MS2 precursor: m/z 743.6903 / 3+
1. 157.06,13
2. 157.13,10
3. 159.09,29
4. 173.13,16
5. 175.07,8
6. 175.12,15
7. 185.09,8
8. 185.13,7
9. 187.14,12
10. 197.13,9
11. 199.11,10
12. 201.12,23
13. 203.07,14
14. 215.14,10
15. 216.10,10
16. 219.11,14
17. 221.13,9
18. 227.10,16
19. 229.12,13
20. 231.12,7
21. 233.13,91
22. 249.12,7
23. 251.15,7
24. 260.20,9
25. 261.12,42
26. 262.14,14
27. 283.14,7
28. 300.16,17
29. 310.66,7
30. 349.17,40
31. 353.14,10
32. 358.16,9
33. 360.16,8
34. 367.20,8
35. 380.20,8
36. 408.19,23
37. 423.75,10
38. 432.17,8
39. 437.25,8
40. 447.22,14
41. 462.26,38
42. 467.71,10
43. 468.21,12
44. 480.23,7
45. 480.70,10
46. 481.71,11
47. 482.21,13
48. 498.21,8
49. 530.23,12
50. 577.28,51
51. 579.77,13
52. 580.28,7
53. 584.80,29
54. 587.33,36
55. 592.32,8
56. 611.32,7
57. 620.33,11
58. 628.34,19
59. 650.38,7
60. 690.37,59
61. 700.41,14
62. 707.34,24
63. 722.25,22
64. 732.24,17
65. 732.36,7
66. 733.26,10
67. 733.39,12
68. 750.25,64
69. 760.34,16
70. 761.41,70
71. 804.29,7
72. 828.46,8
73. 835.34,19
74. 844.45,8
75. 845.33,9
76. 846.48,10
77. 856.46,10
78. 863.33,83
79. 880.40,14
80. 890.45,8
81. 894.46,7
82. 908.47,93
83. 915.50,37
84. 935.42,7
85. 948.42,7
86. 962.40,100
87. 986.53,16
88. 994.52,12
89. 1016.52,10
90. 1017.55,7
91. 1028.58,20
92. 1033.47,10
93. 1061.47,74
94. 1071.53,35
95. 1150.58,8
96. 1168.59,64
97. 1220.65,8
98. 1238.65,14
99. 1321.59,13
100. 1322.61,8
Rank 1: SDYC[Carbamidomethyl]SHIVVPYFALDLSDK
How sure: 99%
Lower-ranked matches: none in contention
PTMs: carbamidomethylation on C4
Calculated monoisotopic mass: 2228.0460 Da
Precursor error: +1.4 ppm
Assignments:
| m/z | ion |
|---|---|
| 157.13 | AL-CO internal |
| 173.13 | LS-CO internal |
| 175.07 | a2+ |
| 185.13 | AL internal |
| 197.13 | VP internal |
| 201.12 | LS internal |
| 203.07 | b2+ |
| 219.11 | FA internal |
| 229.12 | LD internal |
| 233.13 | PY-CO internal |
| 251.15 | HI internal |
| 261.12 | PY internal |
| 262.14 | y2+ |
| 300.16 | ALD internal |
| 349.17 | y3+ |
| 408.19 | PYF internal |
| 432.17 | b7++ |
| 437.25 | SHIV internal |
| 447.22 | FALD internal |
| 462.26 | y4+ |
| 481.71 | b8++ |
| 498.21 | C[Carbamidomethyl]SHI internal |
| 577.28 | y5+ |
| 579.77 | b10++ |
| 584.80 | y10++ |
| 690.37 | y6+ |
| 707.34 | PYFALD internal |
| 722.25 | a6+ |
| 732.24 | b6-H2O+ |
| 750.25 | b6+ |
| 761.41 | y7+ |
| 835.34 | a7+ |
| 845.33 | b7-H2O+ |
| 863.33 | b7+ |
| 908.47 | y8+ |
| 962.40 | b8+ |
| 1033.47 | a9+ |
| 1061.47 | b9+ |
| 1071.53 | y9+ |
| 1150.58 | y10-H2O+ |
| 1168.59 | y10+ |
| 1321.59 | b11+ |

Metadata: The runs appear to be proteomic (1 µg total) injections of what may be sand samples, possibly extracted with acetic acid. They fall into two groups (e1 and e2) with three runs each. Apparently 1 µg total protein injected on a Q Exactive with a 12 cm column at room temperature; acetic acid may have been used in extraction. The proteins had been digested by trypsin. Fragmentation mode: HCD.